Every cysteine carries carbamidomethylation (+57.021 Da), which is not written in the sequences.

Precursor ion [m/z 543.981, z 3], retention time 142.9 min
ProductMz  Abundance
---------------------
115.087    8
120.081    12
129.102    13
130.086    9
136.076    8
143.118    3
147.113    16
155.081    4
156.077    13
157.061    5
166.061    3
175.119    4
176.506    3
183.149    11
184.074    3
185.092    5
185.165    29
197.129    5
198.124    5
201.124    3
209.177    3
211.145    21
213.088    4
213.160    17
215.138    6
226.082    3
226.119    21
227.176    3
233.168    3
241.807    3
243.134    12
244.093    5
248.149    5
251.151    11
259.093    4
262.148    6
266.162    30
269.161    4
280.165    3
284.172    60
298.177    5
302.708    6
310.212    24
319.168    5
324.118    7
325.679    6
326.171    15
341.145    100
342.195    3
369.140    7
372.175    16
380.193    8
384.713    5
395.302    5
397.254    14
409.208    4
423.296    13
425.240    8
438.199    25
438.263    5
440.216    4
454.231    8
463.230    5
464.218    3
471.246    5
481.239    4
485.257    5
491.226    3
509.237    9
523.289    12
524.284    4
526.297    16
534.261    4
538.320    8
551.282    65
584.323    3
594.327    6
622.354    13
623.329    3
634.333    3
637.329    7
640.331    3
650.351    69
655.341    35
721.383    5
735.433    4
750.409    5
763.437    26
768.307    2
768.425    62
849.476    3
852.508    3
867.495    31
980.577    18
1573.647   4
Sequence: PQDPLVLVLEELHK
Posterior probability: 0.99
PTMs: none
Molecular formula: C75H124N18O22
Bond coverage: 12 of 13
Protein match: Uncharacterized helicase C28H8.3 (C28H8.3, Q09475)
Position in protein: 1685-1698
Protein's organism: Caenorhabditis elegans
Marked peaks: b3 (341.145) | b6 (650.351) | b5 (551.282) | y6 (768.425) | y2 (284.172) | y5 (655.341) | y7 (867.495) | y2-H2O (266.162) | int(LV-CO) (185.165) | b7 (763.437) | b4 (438.199) | int(PLV) (310.212) | b2 (226.119) | int(PL) (211.145) | y8 (980.577) | int(LV) (213.160) | y4 (526.297) | int(LEE) (372.175) | y1 (147.113) | int(DPL) (326.171) | y3 (397.254) | a6 (622.354) | int(PLVL) (423.296) | y1-H2O (129.102) | int(LE) (243.134) | a5 (523.289) | int(PL-CO) (183.149) | int(LH) (251.151) | y1-NH3 (130.086) | int(EELH) (509.237) | int(QDPL) (454.231) | int(DPLV) (425.240) | int(ELH) (380.193) | y5-H2O (637.329) | b3-NH3 (324.118) | int(LE-CO) (215.138) | int(QD) (244.093) | y6^2 (384.713) | int(LEEL) (485.257) | int(DP-CO) (185.092) | y6-H2O (750.409) | int(VLEE) (471.246) | a2 (198.124) | y5-H2O^2 (319.168) | b5-NH3 (534.261) | int(EE) (259.093) | int(DP) (213.088) | y7-H2O (849.476)

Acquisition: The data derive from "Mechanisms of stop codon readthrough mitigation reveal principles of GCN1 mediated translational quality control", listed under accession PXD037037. Species in the dataset: Caenorhabditis elegans and Homo sapiens. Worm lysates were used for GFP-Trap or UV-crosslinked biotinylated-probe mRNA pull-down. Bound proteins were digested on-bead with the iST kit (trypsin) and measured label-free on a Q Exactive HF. Digestion: trypsin. The instrument in this experiment was Q Exactive HF; ions were fragmented by HCD.